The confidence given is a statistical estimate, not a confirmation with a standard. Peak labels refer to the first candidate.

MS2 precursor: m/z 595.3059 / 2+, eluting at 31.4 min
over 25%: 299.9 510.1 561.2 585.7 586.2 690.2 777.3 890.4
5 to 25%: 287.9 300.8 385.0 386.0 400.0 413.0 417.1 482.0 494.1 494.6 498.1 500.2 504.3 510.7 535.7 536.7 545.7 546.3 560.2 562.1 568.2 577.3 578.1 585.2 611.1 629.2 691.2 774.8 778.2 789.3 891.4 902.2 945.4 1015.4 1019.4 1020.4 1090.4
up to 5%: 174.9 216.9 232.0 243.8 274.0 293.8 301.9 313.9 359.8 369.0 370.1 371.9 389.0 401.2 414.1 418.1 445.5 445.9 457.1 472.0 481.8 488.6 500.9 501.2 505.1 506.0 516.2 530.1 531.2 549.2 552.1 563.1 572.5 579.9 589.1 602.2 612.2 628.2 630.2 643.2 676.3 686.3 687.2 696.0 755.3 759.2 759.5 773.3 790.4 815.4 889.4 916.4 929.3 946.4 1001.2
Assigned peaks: y2 +LR (287.9), y3 +E (417.1), y4 +S (504.3), y5 +G (561.2), y6 +E (690.2), y7 +S (777.3), y8 +I (890.4), y9 +E (1019.4), y9 2+ (510.1), y10 +A (1090.4), b3 +VAE (299.9), b4 +I (413.0), b5 +S (500.2), b6 +E (629.2), b7 +G (686.3), b8 +S (773.3), b10 +EL (1015.4), y10-H2O 2+ (536.7), b6-H2O (611.1), b8-H2O (755.3), p-H2O 2+ (586.2), b4 iso1 (414.1), y5 iso1 (562.1), b6-H2O iso1 (612.2), b6 iso1 (630.2), y6 iso1 (691.2), y7 iso1 (778.2), y8 iso1 (891.4), y9 iso1 (1020.4)
Putative IDs: {"VAEISEGSELR": "leaning, 65%", "VAELSEGSELR": "doubtful, 30%"}
The sequence fits with Ile and with Leu.
Neutral mass: 1188.597 Da

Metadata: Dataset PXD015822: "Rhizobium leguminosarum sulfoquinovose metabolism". In terms of species, the sample is from Rhizobium cf. leguminosarum. Sample details: material: whole cell lysate; treatment: sulfoquinovose. Digestion protease: trypsin. Spectra were recorded on LTQ Orbitrap Elite using CID fragmentation. Fragments were measured at unit resolution, so match them within 0.5 m/z.